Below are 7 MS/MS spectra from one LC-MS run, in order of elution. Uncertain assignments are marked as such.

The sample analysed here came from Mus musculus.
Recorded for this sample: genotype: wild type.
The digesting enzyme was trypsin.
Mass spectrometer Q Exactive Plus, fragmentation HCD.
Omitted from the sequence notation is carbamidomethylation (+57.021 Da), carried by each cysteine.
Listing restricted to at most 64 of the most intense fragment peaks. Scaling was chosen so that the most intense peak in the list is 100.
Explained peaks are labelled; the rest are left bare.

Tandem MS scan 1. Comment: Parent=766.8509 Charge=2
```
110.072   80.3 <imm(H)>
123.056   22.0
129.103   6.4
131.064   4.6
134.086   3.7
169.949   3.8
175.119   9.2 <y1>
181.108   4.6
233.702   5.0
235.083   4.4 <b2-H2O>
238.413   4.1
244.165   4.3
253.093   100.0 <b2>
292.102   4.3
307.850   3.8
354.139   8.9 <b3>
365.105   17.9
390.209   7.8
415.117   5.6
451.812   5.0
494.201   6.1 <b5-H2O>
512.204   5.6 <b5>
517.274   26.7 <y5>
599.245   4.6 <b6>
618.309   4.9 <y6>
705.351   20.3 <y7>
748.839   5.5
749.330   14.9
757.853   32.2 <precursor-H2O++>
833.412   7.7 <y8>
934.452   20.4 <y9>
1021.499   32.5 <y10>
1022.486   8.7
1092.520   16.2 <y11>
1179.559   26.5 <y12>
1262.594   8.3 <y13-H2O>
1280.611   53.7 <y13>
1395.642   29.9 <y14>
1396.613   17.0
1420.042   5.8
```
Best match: HDTSASTQSTPASSR - 0.99

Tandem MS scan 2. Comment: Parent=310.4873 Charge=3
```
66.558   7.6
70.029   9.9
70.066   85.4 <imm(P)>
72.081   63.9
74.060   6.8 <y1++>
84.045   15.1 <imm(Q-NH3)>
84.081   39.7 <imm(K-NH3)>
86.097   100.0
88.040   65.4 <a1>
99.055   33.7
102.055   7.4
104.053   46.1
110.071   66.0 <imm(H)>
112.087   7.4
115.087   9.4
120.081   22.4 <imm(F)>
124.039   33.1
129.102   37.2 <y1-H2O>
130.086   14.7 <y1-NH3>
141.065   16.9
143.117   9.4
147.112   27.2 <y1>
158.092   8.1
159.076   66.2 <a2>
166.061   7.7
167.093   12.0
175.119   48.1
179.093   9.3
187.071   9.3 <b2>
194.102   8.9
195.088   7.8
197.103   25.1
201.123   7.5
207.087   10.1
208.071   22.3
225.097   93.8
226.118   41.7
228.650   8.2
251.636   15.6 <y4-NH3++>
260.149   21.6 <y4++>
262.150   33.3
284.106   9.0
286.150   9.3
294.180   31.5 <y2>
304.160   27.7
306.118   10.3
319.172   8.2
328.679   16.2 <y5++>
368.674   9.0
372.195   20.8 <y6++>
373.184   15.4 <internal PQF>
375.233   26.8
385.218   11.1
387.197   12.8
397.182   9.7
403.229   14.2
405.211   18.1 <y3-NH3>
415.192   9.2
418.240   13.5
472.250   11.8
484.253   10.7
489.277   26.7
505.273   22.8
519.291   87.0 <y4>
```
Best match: DASHPQFK - 0.99

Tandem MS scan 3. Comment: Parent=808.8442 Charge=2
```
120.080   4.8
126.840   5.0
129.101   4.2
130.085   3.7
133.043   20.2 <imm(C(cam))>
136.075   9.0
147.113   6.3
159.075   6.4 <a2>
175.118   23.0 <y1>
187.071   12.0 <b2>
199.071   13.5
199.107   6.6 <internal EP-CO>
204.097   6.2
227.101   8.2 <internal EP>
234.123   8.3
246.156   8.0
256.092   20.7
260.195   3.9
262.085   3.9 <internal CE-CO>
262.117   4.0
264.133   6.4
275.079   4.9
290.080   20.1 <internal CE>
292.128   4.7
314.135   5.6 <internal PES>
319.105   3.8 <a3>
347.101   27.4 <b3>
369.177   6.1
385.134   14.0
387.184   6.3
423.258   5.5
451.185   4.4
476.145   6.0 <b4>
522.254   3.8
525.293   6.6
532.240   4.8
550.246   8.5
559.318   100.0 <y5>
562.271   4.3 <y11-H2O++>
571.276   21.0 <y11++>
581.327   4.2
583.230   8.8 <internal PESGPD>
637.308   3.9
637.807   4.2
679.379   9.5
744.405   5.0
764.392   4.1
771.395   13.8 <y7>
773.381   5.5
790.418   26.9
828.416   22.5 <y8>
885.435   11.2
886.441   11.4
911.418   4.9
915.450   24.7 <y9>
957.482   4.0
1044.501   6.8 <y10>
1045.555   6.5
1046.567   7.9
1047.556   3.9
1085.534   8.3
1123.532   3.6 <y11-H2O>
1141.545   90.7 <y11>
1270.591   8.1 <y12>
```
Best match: DACEPESGPDPSTVR - 0.99

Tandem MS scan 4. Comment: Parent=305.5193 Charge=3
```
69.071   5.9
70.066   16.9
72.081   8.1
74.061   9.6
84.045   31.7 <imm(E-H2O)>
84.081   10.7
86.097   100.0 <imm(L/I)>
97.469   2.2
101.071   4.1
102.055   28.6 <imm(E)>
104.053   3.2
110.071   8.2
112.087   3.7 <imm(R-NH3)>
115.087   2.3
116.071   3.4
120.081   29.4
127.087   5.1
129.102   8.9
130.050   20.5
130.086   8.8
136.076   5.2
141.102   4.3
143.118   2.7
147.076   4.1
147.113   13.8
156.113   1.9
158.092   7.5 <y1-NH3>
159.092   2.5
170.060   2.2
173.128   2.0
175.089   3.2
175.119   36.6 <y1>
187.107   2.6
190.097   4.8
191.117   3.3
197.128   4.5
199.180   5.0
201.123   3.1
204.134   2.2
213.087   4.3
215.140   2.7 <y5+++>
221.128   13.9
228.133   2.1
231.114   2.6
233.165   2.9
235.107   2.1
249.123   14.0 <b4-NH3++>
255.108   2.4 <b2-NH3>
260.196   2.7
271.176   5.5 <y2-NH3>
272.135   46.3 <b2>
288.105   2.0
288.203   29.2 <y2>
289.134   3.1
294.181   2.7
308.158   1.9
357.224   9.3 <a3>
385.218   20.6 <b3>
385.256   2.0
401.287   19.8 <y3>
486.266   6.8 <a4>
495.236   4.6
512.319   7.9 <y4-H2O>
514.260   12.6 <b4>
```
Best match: RDLEIIR - 0.95

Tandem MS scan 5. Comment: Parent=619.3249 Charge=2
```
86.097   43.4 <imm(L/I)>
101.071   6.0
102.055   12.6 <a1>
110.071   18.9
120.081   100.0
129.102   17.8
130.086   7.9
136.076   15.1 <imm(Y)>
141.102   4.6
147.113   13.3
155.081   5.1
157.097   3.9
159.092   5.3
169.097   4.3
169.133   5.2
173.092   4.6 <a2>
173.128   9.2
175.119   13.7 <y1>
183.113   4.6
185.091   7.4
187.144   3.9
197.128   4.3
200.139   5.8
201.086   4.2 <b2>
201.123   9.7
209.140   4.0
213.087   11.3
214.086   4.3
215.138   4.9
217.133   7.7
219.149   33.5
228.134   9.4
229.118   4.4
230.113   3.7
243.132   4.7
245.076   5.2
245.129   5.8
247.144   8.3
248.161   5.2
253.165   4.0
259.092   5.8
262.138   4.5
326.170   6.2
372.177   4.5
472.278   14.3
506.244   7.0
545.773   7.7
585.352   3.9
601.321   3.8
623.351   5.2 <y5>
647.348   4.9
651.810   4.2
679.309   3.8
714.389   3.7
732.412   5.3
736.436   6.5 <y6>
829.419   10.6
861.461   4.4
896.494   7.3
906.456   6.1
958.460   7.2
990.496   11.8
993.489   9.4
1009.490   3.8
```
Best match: EASDVLYTIAR - 0.75
Apparently also in the isolation window: FPSSFAEPLDK (2+), giving y1 (147.113), b2 (245.129), y2 (262.138), y4 (472.278), y5 (601.321), y8 (906.456), y9 (993.489)

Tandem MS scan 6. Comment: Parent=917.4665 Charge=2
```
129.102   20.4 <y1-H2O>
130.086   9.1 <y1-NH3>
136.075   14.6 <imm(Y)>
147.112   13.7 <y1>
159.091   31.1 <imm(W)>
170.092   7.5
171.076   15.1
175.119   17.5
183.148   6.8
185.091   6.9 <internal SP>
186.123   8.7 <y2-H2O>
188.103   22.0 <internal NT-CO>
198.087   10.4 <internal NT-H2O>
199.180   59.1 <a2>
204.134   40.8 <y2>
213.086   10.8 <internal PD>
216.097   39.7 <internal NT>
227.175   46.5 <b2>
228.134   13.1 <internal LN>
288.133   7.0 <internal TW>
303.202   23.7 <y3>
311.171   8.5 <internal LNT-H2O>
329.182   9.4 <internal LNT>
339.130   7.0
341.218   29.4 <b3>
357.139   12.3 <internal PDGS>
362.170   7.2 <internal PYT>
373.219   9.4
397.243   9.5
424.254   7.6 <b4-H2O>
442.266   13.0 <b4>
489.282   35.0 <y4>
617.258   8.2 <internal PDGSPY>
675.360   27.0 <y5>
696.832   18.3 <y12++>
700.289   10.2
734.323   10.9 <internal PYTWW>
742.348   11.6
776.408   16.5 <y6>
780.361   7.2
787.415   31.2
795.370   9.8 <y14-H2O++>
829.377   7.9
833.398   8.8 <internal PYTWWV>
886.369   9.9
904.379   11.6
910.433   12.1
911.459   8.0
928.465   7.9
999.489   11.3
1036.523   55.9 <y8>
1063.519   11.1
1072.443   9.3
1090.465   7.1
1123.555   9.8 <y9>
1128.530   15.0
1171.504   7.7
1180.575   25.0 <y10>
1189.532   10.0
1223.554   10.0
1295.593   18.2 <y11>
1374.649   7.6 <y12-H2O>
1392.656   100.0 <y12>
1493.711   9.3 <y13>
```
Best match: LLNTPDGSPYTWWVGK - 0.99

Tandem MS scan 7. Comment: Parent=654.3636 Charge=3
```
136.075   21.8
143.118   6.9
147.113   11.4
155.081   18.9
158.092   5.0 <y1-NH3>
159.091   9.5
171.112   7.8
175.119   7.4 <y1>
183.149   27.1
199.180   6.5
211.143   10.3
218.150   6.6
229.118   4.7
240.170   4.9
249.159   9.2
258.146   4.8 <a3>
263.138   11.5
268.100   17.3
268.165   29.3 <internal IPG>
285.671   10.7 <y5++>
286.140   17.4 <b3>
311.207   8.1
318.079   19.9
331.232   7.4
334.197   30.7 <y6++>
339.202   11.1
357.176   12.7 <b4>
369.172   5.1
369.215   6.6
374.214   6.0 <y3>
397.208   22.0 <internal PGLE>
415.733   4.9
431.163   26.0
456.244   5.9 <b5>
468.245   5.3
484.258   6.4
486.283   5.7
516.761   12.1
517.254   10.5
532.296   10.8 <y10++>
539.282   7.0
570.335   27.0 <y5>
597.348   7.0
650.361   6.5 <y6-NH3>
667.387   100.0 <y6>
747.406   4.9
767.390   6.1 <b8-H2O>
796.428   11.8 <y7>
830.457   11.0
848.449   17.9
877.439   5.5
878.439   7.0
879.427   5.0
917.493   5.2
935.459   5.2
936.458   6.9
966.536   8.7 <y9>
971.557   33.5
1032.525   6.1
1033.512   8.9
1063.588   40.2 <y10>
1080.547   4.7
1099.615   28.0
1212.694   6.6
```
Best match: ADVAVESLIPGLEPPVAQR - 0.99